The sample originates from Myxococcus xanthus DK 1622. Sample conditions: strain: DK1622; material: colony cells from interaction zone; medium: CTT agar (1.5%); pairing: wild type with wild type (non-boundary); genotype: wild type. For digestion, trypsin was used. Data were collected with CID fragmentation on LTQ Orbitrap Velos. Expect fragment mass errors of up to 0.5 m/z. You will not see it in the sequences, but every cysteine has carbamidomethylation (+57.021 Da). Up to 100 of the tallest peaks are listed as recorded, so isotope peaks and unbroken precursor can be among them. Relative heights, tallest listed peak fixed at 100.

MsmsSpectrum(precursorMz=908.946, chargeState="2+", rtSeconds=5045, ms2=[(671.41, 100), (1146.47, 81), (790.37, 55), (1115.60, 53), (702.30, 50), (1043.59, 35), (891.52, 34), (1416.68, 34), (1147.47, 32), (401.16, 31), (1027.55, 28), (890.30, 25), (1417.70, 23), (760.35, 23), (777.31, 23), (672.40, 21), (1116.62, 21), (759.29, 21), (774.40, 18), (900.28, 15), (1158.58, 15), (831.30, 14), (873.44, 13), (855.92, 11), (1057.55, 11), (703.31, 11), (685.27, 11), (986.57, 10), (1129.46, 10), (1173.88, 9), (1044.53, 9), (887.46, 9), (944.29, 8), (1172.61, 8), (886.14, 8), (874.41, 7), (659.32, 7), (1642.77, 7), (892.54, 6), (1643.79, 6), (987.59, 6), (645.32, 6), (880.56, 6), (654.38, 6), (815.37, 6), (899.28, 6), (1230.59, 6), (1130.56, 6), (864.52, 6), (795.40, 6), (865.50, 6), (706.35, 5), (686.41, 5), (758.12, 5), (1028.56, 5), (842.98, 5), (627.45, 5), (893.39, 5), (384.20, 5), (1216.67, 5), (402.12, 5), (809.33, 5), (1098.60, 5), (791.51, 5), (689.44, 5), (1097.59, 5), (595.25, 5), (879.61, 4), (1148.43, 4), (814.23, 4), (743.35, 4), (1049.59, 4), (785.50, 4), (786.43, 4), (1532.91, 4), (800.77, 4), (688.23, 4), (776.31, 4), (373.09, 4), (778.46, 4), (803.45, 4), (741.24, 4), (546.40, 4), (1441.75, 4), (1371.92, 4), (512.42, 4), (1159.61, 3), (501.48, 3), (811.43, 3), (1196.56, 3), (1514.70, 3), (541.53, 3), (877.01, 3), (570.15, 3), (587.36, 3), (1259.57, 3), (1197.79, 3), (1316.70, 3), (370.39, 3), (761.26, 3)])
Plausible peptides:
- REDWDELSDLGQVVR - very high, 99%
Mods: none; Chemical formula: C77H121N23O28; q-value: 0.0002; Source protein: Uncharacterized protein (MXAN_6751, Q1CXK5); Species: Myxococcus xanthus; Residues whose order the peaks leave open: R1-D3, S8-D9, Q12-R15
Fragment matches: b3-NH3 384.20 | b3 401.16 | b3 isotope 402.12 | b4-NH3 570.15 | b4 587.36 | y6-NH3 654.38 | y6 671.41 | y6 isotope 672.40 | b5-NH3 685.27 | b5-NH3 isotope 686.41 | b5 702.30 | b5 isotope 703.31 | b6-NH3 814.23 | b6 831.30 | y8 873.44 | y8 isotope 874.41 | y9 986.57 | y9 isotope 987.59 | y10-H2O 1097.59 | y10-NH3 1098.60 | y10 1115.60 | y10 isotope 1116.62 | b9-NH3 1129.46 | b9-NH3 isotope 1130.56 | b9 1146.47 | b9 isotope 1147.47 | y11 1230.59 | b10 1259.57 | b11 1316.70 | y12 1416.68 | y12 isotope 1417.70 | y13-NH3 1514.70